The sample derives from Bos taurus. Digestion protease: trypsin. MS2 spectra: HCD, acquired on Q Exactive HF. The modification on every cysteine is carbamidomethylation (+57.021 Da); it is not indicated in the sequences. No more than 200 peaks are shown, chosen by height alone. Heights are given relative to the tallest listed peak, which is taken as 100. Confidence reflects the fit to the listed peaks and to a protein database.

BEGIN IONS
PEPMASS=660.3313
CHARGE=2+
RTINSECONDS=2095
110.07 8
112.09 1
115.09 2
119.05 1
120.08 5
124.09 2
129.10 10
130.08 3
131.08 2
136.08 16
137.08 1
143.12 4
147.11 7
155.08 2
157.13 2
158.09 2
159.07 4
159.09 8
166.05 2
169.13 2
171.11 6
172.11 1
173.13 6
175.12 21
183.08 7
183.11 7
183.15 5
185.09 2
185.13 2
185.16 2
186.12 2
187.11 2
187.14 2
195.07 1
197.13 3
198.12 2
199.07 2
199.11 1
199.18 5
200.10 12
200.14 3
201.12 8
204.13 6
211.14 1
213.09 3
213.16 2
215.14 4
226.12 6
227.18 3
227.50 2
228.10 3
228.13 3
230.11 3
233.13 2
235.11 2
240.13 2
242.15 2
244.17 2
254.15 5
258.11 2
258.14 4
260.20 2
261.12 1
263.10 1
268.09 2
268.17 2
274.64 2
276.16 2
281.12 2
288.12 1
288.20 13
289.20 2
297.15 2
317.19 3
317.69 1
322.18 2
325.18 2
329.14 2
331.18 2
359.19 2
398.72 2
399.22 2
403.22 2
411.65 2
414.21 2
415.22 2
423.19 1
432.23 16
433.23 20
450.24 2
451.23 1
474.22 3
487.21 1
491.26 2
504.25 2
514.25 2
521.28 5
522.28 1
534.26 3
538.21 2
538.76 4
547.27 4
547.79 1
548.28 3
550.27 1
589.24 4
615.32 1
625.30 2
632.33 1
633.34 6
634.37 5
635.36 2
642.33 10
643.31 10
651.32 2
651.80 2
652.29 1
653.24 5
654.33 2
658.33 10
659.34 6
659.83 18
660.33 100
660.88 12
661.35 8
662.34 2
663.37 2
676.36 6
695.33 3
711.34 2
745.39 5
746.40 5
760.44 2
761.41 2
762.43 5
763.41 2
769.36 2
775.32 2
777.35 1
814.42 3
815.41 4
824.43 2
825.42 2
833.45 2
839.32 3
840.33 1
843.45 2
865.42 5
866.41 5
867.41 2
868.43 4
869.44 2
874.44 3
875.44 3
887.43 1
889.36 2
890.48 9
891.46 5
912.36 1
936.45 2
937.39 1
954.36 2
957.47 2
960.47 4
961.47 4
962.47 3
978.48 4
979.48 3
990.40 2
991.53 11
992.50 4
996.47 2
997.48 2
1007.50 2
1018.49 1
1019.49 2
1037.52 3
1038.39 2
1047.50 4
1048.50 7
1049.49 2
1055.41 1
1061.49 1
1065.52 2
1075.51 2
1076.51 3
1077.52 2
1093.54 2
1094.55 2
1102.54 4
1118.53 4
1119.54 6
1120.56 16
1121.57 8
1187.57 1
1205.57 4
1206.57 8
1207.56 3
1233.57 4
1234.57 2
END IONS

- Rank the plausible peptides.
  1. AQETGSLVMDIR | 0.99

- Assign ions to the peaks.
  112.09  imm(R-17)
158.09  y_1-17
172.11  a_2
175.12  y_1
183.08  b_2-17
200.10  b_2
240.13  internal GSL-18
258.14  internal GSL
288.12  internal ETG
288.20  y_2
329.14  b_3
359.19  internal TGSL
403.22  y_3
487.21  b_5
534.26  y_4
615.32  y_5-18
633.34  y_5
660.33  precursor^2
833.45  y_7
890.48  y_8
991.53  y_9
1102.54  y_10-18
1120.56  y_10
1121.57  y_10 isotope

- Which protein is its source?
  LIM domain 7 (LMO7, A0A3Q1M7E1), residues 1200 to 1211.

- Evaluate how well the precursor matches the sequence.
  The calculated m/z equals 660.3348; accordingly, the error equals -5.3 ppm.

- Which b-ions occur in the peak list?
  b2, b3 and b5.